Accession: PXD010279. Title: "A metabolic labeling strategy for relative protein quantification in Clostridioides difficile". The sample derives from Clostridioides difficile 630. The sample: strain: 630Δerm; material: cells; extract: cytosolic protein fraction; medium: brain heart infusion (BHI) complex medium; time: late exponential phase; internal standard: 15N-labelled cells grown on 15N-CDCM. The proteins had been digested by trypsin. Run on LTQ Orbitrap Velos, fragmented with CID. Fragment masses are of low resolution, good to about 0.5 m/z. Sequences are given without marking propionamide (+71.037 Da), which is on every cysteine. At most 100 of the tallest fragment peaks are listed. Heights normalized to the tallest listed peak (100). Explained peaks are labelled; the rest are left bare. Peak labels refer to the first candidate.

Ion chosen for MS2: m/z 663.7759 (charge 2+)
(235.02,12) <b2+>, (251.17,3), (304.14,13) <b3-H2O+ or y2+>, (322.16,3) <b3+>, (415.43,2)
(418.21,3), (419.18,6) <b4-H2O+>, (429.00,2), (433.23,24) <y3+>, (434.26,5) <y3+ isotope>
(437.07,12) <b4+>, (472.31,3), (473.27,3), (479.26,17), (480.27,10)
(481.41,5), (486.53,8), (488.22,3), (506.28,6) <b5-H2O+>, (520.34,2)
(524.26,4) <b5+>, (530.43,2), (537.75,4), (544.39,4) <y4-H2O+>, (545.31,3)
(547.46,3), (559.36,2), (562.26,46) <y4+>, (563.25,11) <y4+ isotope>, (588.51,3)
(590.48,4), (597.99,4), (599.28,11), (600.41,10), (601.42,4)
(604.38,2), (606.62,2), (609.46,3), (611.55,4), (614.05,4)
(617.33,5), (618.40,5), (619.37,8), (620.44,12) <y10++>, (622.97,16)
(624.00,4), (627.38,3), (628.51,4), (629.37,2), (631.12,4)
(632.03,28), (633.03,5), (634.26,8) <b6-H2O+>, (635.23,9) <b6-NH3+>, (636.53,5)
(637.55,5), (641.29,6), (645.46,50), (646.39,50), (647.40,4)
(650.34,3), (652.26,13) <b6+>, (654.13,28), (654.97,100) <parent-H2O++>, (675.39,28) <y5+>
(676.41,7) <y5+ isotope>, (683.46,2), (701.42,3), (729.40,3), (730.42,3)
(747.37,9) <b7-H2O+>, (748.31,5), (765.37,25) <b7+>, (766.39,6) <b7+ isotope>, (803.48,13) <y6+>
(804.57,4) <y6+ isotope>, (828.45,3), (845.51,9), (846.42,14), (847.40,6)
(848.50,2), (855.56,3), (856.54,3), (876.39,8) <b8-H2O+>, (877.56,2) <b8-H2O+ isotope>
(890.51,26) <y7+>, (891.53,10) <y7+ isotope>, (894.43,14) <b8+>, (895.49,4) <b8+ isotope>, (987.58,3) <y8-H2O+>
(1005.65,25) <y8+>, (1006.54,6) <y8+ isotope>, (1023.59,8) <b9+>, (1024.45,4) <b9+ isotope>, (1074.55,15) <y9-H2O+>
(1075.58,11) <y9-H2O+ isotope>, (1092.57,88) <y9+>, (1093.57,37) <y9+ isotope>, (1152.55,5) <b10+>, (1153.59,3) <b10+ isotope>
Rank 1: SM[Oxidation]SDSQIEEER, 99%
Modifications: oxidation on M2
Protein: ATP-dependent DNA helicase PcrA (pcrA, Q18D66)
Residues: 597-607
Order not shown by the fragments: none